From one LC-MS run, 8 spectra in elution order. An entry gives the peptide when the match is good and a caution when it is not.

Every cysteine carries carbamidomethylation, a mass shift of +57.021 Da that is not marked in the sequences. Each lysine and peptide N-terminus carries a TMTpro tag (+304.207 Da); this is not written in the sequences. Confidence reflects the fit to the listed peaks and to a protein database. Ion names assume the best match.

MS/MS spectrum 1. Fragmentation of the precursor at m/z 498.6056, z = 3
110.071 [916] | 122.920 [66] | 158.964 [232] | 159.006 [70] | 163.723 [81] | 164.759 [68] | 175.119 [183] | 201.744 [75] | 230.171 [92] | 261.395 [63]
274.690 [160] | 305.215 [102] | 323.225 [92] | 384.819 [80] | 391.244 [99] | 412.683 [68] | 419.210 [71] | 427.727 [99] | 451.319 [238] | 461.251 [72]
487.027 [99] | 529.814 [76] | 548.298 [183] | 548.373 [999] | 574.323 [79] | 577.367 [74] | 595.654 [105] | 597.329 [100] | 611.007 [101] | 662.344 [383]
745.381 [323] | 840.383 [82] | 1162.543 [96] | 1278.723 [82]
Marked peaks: 451.319 -> y1 +K | 548.373 -> y2 +P | 274.690 -> y2++ | 548.298 -> b2 +EN | 662.344 -> b3 +N | 745.381 -> b4-CH4SO | 110.071 -> imm H | 305.215 -> whole tag
Call: ENNM(+15.99)HPK
Certainty: highly likely, 95%
Runners-up: none close
PTMs: oxidation on M4
Elemental formula: C51[13C]14H106N14[15N]4O19S

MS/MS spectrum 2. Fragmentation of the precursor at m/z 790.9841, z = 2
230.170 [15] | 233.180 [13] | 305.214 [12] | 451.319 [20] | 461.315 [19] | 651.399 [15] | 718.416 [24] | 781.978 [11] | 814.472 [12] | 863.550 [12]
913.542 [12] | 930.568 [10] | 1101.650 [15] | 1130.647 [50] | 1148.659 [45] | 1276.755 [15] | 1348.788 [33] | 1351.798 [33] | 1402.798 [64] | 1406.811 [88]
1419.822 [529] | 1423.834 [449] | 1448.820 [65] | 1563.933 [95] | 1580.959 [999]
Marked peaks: 451.319 -> y1 +K | 651.399 -> y3 +AE | 863.550 -> y5 +IV | 461.315 -> b1 +R | 718.416 -> b3 +QE | 930.568 -> b5 +IV | 1130.647 -> b7 +AE | 814.472 -> b4-NH3 | 913.542 -> b5-NH3 | 781.978 -> precursor-H2O++ | 1580.959 -> precursor | 305.214 -> whole tag
Call: RQEIVAEK
Certainty: highly likely, 90%
Runners-up: none close
PTMs: only the fixed ones
Elemental formula: C57[13C]14H123N15[15N]4O20
From protein: Coronin (Coro1c, A6J220)

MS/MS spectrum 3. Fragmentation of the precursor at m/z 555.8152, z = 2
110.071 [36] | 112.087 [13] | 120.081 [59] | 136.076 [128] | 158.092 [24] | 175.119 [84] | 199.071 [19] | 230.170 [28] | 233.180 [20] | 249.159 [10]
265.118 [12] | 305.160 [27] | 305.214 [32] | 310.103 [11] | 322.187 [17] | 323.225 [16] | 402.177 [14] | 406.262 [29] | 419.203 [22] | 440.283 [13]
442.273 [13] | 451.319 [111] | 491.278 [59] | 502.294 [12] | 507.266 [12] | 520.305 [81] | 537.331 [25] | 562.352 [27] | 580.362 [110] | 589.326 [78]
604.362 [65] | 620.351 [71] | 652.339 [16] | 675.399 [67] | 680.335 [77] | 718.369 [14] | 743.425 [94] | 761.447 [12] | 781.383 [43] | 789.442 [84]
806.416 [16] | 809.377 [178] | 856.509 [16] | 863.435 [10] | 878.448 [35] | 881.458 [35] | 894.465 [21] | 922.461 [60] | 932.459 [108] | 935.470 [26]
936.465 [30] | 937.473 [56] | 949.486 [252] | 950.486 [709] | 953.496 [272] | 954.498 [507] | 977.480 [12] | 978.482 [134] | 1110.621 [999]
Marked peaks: 175.119 -> y1 +R | 322.187 -> y2 +F | 507.266 -> y4 +AN | 620.351 -> y5 +L | 491.278 -> b2 +GE | 604.362 -> b3 +L | 675.399 -> b4 +A | 789.442 -> b5 +N | 158.092 -> y1-NH3 | 305.160 -> y2-NH3 | 419.203 -> y3-NH3 | 761.447 -> a5 | 1110.621 -> precursor | 112.087 -> imm R-NH3 | 120.081 -> imm F | 305.214 -> whole tag
Call: GELANFR
Certainty: highly likely, 90%
Runners-up: none close
PTMs: only the fixed ones
Elemental formula: C43[13C]7H80N12[15N]2O14

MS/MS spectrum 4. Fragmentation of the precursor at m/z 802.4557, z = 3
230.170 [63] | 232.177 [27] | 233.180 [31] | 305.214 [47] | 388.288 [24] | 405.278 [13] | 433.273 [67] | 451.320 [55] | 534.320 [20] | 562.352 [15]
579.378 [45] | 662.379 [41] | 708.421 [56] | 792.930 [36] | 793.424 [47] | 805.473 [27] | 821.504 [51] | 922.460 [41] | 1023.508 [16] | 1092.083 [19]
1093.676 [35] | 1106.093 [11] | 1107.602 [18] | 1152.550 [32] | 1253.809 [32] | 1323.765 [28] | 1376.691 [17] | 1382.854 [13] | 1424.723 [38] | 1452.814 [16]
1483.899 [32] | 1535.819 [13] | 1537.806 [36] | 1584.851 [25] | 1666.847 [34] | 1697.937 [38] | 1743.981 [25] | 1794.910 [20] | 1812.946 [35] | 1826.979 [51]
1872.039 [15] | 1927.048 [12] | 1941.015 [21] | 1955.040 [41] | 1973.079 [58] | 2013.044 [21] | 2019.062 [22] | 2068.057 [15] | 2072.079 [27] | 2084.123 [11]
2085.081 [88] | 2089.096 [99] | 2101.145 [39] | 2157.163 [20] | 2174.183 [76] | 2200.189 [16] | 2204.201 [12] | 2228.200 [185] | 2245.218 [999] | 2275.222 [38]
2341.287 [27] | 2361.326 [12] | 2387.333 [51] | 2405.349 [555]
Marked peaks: 451.320 -> y1 +K | 579.378 -> y2 +Q | 708.421 -> y3 +E | 821.504 -> y4 +L | 1253.809 -> y5 +K | 1382.854 -> y6 +E | 1483.899 -> y7 +T | 1743.981 -> y9 +ME | 1872.039 -> y10 +Q | 1973.079 -> y11 +T | 433.273 -> b1 +Q | 534.320 -> b2 +T | 662.379 -> b3 +Q | 793.424 -> b4 +M | 922.460 -> b5 +E | 1023.508 -> b6 +T | 1152.550 -> b7 +E | 1584.851 -> b8 +K | 792.930 -> b8++ | 1697.937 -> b9 +L | 1826.979 -> b10 +E | 1955.040 -> b11 +Q | 562.352 -> y2-NH3 | 405.278 -> a1 | 1927.048 -> a11 | 2405.349 -> precursor | 305.214 -> whole tag
Call: QTQMETEKLEQK
Certainty: almost certain, 99%
Runners-up: none close
PTMs: only the fixed ones
Elemental formula: C85[13C]21H180N20[15N]6O33S
From protein: Presequence protease, mitochondrial (Pitrm1, A0A0G2K6D5)

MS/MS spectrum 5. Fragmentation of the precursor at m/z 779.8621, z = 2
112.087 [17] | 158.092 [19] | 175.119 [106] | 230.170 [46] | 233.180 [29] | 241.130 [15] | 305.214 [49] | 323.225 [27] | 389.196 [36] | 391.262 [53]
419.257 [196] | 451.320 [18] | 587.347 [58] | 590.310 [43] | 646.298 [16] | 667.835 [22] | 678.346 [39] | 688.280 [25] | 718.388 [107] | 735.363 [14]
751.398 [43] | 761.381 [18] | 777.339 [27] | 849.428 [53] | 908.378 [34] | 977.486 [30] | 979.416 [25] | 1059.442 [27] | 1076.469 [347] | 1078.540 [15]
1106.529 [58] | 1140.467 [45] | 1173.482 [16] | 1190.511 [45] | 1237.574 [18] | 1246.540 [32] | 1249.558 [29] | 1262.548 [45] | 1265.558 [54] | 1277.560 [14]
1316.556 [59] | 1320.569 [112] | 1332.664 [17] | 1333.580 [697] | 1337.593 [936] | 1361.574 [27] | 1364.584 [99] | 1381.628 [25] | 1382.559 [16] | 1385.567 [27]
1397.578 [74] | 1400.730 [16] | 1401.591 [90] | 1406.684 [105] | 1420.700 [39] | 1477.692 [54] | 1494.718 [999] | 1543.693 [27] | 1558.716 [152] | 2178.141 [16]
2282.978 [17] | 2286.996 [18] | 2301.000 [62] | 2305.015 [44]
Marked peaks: 175.119 -> y1 +R | 1140.467 -> y9 | 419.257 -> b1 +N | 587.347 -> b3 +PA | 718.388 -> b4 +M | 849.428 -> b5 +M | 977.486 -> b6 +Q | 1106.529 -> b7 +E | 1237.574 -> b8 +M | 158.092 -> y1-NH3 | 389.196 -> y3-CH4SO | 646.298 -> y5-CH4SO | 777.339 -> y6-CH4SO | 908.378 -> y7-CH4SO | 979.416 -> y8-CH4SO | 1076.469 -> y9-CH4SO | 391.262 -> a1 | 1078.540 -> a7 | 1558.716 -> precursor | 112.087 -> imm R-NH3 | 305.214 -> whole tag
Call: NPAMMQEMM(+15.99)R
Certainty: more likely than not, 80%
Runners-up: NPAMMQEM(+15.99)MR (less likely, 10%)

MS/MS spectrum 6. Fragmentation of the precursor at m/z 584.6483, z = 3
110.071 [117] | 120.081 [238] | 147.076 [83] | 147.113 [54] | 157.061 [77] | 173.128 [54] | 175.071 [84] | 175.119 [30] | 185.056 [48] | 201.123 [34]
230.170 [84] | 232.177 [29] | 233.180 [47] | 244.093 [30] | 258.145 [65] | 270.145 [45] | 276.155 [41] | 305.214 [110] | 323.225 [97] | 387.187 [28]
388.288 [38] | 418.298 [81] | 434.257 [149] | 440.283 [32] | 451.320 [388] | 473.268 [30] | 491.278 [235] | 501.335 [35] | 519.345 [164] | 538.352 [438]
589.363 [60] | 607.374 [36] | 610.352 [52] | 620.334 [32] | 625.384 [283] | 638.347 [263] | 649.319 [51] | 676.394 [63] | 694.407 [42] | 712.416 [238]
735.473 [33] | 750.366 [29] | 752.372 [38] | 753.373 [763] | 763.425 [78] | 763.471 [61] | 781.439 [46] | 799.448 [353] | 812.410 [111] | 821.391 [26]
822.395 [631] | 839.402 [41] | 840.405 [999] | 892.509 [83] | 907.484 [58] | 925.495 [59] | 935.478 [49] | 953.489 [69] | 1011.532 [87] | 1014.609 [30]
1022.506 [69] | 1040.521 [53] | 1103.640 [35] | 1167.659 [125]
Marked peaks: 451.320 -> y1 +K | 538.352 -> y2 +S | 625.384 -> y3 +S | 712.416 -> y4 +S | 799.448 -> y5 +S | 434.257 -> b1 +E | 491.278 -> b2 +G | 638.347 -> b3 +F | 753.373 -> b4 +D | 840.405 -> b5 +S | 953.489 -> b6 +I | 1040.521 -> b7 +S | 607.374 -> y3-H2O | 694.407 -> y4-H2O | 781.439 -> y5-H2O | 473.268 -> b2-H2O | 620.334 -> b3-H2O | 822.395 -> b5-H2O | 935.478 -> b6-H2O | 1022.506 -> b7-H2O | 610.352 -> a3 | 812.410 -> a5 | 925.495 -> a6 | 147.076 -> internal SS-CO | 157.061 -> internal SS-H2O | 173.128 -> internal SI-CO | 175.071 -> internal SS | 201.123 -> internal SI | 120.081 -> imm F | 305.214 -> whole tag
Call: EGFDSISSSSK
Certainty: almost certain, 99%
Runners-up: none close
PTMs: only the fixed ones
Elemental formula: C63[13C]14H124N14[15N]4O27

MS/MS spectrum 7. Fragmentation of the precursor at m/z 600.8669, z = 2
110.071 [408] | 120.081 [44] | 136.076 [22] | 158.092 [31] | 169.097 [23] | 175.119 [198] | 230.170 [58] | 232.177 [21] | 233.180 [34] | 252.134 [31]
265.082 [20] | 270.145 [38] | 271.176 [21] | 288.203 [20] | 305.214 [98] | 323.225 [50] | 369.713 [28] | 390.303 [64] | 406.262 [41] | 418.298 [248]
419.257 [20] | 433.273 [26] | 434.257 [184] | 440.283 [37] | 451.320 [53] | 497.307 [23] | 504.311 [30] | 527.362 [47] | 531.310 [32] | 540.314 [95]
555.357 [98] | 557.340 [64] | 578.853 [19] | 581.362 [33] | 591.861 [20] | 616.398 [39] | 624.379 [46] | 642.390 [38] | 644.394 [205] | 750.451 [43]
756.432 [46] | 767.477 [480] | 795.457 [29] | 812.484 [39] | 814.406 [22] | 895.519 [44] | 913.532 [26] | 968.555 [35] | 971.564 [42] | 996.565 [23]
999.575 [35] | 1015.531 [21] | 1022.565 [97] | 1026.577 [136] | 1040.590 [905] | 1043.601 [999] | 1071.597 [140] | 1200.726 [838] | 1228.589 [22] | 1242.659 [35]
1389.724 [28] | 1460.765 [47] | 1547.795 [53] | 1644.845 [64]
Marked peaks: 175.119 -> y1 +R | 288.203 -> y2 +L | 557.340 -> y5 +PAT | 767.477 -> y7 +PL | 434.257 -> b1 +E | 531.310 -> b2 +P | 644.394 -> b3 +L | 812.484 -> b5 +PA | 913.532 -> b6 +T | 158.092 -> y1-NH3 | 271.176 -> y2-NH3 | 540.314 -> y5-NH3 | 750.451 -> y7-NH3 | 895.519 -> b6-H2O | 406.262 -> a1 | 616.398 -> a3 | 591.861 -> precursor-H2O++ | 1200.726 -> precursor | 252.134 -> internal PAT-H2O | 270.145 -> internal PAT | 305.214 -> whole tag
Call: EPLPATLR
Certainty: almost certain, 99%
Runners-up: none close
PTMs: only the fixed ones
Elemental formula: C48[13C]7H94N12[15N]2O15
From protein: tRNA (cytosine(34)-C(5))-methyltransferase (Nsun2, D4A3S8)

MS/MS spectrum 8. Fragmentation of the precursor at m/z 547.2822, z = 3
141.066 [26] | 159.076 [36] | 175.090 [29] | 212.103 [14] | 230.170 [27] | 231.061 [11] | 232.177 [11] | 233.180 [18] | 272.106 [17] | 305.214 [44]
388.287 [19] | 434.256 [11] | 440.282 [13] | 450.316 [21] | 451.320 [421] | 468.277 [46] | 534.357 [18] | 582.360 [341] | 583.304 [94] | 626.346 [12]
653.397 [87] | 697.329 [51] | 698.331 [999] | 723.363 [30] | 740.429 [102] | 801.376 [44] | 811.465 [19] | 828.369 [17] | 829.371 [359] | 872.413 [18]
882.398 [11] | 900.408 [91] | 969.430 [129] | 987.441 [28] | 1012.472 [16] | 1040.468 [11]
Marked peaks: 451.320 -> y1 +K | 582.360 -> y2 +M | 653.397 -> y3 +A | 740.429 -> y4 +S | 811.465 -> y5 +A | 468.277 -> b1 +Y | 583.304 -> b2 +D | 698.331 -> b3 +D | 829.371 -> b4 +M | 900.408 -> b5 +A | 987.441 -> b6 +S | 882.398 -> b5-H2O | 969.430 -> b6-H2O | 1040.468 -> b7-H2O | 440.282 -> a1 | 801.376 -> a4 | 872.413 -> a5 | 141.066 -> internal AS-H2O | 159.076 -> internal AS | 231.061 -> internal DD | 305.214 -> whole tag
Call: YDDMASAMK
Certainty: almost certain, 99%
Runners-up: none close
PTMs: only the fixed ones
Elemental formula: C58[13C]14H116N12[15N]4O22S2
From protein: 14-3-3 protein eta (Ywhah, P68511)

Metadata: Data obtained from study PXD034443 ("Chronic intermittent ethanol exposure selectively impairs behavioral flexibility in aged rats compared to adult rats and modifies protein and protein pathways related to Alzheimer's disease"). Sample organism: Rattus norvegicus. The enzyme used for digestion was trypsin. MS/MS acquired on Q Exactive HF.